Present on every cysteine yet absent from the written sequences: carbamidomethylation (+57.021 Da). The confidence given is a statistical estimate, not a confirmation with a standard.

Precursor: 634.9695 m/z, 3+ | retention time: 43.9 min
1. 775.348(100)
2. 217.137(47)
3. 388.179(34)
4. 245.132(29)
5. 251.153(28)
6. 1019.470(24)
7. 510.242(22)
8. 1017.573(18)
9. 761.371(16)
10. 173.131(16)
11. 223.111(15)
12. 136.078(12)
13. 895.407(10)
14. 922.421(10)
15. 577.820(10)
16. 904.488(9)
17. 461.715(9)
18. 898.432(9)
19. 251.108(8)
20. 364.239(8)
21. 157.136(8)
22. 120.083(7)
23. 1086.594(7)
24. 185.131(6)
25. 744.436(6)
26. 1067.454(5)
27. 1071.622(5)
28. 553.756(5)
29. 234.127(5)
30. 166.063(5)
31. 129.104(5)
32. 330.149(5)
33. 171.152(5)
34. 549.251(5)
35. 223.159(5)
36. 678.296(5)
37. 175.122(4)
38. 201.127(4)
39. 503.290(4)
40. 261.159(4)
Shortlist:
  IGDSDFQEIHPCESLR (90%)
Mods: only the fixed ones | Formula: C80H123N23O29S | Calculated monoisotopic mass: 1901.8578 Da | Precursor mass error: +15.2 ppm | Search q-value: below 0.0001 | Source protein: Uncharacterized protein (CKN69_10410, A0A2R8A0H0) | Neutral mass: 1901.887 Da | Stretches of unproven order: G2-I9, P11-L15
Peak labels:
1. 775.348(100) "?"
2. 217.137(47) "?"
3. 388.179(34) "?"
4. 245.132(29) "?"
5. 251.153(28) "?"
6. 1019.470(24) "?"
7. 510.242(22) "?"
8. 1017.573(18) "?"
9. 761.371(16) "y6"
10. 173.131(16) "?"
11. 223.111(15) "?"
12. 136.078(12) "?"
13. 895.407(10) "y15 2+"
14. 922.421(10) "?"
15. 577.820(10) "?"
16. 904.488(9) "?"
17. 461.715(9) "?"
18. 898.432(9) "y7"
19. 251.108(8) "?"
20. 364.239(8) "?"
21. 157.136(8) "?"
22. 120.083(7) "imm(F)"
23. 1086.594(7) "?"
24. 185.131(6) "?"
25. 744.436(6) "?"
26. 1067.454(5) "?"
27. 1071.622(5) "?"
28. 553.756(5) "?"
29. 234.127(5) "?"
30. 166.063(5) "?"
31. 129.104(5) "?"
32. 330.149(5) "?"
33. 171.152(5) "?"
34. 549.251(5) "?"
35. 223.159(5) "?"
36. 678.296(5) "?"
37. 175.122(4) "y1"
38. 201.127(4) "?"
39. 503.290(4) "?"
40. 261.159(4) "?"

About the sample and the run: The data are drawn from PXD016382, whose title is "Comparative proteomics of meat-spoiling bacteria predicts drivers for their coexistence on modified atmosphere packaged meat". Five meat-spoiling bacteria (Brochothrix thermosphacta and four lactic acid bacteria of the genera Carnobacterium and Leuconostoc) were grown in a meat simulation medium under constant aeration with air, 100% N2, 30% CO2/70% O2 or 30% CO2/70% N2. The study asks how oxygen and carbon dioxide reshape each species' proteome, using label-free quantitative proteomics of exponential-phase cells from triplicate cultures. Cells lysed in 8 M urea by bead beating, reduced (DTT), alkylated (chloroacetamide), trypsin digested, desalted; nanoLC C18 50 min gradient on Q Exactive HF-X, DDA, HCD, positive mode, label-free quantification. Experimental condition: material: bacterial cells; medium: meat simulation medium; time: exponential growth phase. Digested with trypsin. Instrument: Q Exactive HF-X (fragmentation by HCD).